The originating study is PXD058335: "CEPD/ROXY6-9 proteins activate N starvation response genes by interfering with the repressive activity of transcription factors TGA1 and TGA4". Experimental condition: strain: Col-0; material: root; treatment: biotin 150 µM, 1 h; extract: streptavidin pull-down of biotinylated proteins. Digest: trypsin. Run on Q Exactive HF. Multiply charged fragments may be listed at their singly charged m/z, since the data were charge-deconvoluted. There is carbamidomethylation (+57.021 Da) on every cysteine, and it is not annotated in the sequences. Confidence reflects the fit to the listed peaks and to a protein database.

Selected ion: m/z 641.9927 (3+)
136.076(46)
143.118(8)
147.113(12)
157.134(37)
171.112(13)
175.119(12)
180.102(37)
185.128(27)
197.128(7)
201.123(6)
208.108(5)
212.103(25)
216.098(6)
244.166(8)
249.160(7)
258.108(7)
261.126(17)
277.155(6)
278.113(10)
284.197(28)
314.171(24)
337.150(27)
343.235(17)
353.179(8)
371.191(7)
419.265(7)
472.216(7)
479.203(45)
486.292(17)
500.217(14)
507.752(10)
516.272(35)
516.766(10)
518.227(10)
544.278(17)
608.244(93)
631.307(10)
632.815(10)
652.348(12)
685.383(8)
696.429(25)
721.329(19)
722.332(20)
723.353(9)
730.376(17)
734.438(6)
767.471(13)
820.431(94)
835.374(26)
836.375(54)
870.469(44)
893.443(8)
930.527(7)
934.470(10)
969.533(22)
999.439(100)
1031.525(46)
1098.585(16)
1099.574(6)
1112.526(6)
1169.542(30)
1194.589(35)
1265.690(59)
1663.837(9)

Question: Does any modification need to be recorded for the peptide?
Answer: Yes, oxidation on M2.

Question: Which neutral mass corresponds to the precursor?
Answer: Result 1922.956 Da; calc: (m/z − 1.00728) × 3.

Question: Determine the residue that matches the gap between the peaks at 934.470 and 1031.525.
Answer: Observed 97.055, residue mass 97.053, matched to proline (P).

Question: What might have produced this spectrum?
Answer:
* LM(ox)EQLVYPNPAAYRDK (99%)

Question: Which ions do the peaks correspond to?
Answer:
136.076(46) Imm-Y
143.118(8) none
147.113(12) y1+
157.134(37) none
171.112(13) none
175.119(12) none
180.102(37) none
185.128(27) none
197.128(7) b2-CH4SO+
201.123(6) none
208.108(5) none
212.103(25) none
216.098(6) none
244.166(8) none
249.160(7) none
258.108(7) none
261.126(17) b2+
277.155(6) none
278.113(10) none
284.197(28) none
314.171(24) none
337.150(27) none
343.235(17) none
353.179(8) EQL-H2O internal
371.191(7) EQL internal
419.265(7) none
472.216(7) YPNP internal
479.203(45) none
486.292(17) none
500.217(14) b4-H2O+
507.752(10) y9-NH3++
516.272(35) y9++
516.766(10) none
518.227(10) b4+
544.278(17) none
608.244(93) none
631.307(10) b5+
632.815(10) none
652.348(12) y5+
685.383(8) none
696.429(25) none
721.329(19) none
722.332(20) none
723.353(9) none
730.376(17) b6+
734.438(6) none
767.471(13) none
820.431(94) y7+
835.374(26) none
836.375(54) none
870.469(44) none
893.443(8) b7+
930.527(7) none
934.470(10) y8+
969.533(22) none
999.439(100) none
1031.525(46) y9+
1098.585(16) none
1099.574(6) none
1112.526(6) none
1169.542(30) none
1194.589(35) y10+
1265.690(59) none
1663.837(9) y14+